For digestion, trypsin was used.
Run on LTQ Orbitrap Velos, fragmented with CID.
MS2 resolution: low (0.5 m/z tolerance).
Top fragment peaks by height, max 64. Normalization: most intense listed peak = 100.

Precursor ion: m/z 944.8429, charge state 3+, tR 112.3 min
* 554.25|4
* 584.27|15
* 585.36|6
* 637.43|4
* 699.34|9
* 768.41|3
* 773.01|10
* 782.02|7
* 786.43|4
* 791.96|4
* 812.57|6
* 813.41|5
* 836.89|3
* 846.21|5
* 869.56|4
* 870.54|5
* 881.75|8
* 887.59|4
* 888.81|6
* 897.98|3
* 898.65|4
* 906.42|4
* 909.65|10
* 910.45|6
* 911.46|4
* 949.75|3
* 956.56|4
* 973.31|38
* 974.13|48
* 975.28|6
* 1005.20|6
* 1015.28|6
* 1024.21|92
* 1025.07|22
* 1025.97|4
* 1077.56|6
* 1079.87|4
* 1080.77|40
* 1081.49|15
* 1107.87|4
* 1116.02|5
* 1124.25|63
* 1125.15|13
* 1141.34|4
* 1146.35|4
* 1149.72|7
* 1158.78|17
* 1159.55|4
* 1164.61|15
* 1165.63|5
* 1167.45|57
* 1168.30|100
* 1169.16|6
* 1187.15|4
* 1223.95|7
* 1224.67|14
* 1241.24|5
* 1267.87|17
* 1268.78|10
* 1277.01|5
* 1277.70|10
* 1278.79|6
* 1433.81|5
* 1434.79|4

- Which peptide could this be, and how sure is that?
  1. IGQSLSSLTSPAEQGVLSEK[Label:13C(6)15N(2)]IDSLQAR[Label:13C(6)15N(4)]: 0.99

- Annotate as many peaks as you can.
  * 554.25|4 ?
* 584.27|15 y5+
* 585.36|6 y5+ isotope
* 637.43|4 ?
* 699.34|9 y6+
* 768.41|3 b8-H2O+
* 773.01|10 ?
* 782.02|7 ?
* 786.43|4 b8+
* 791.96|4 ?
* 812.57|6 y7+
* 813.41|5 ?
* 836.89|3 ?
* 846.21|5 ?
* 869.56|4 ?
* 870.54|5 ?
* 881.75|8 ?
* 887.59|4 b9+
* 888.81|6 ?
* 897.98|3 ?
* 898.65|4 ?
* 906.42|4 ?
* 909.65|10 ?
* 910.45|6 ?
* 911.46|4 ?
* 949.75|3 ?
* 956.56|4 b10-H2O+
* 973.31|38 y18++
* 974.13|48 ?
* 975.28|6 ?
* 1005.20|6 ?
* 1015.28|6 ?
* 1024.21|92 y19++
* 1025.07|22 ?
* 1025.97|4 ?
* 1077.56|6 y9+
* 1079.87|4 ?
* 1080.77|40 y20++
* 1081.49|15 ?
* 1107.87|4 ?
* 1116.02|5 ?
* 1124.25|63 y21++
* 1125.15|13 ?
* 1141.34|4 ?
* 1146.35|4 ?
* 1149.72|7 ?
* 1158.78|17 y22-H2O++
* 1159.55|4 ?
* 1164.61|15 y10+
* 1165.63|5 y10+ isotope
* 1167.45|57 y22++
* 1168.30|100 ?
* 1169.16|6 ?
* 1187.15|4 ?
* 1223.95|7 ?
* 1224.67|14 ?
* 1241.24|5 ?
* 1267.87|17 y24++
* 1268.78|10 ?
* 1277.01|5 ?
* 1277.70|10 y11+
* 1278.79|6 y11+ isotope
* 1433.81|5 y13+
* 1434.79|4 y13+ isotope

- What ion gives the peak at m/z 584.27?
  The peak at m/z 584.27 is y5+: the last 5 residues (SLQAR), charge 1+.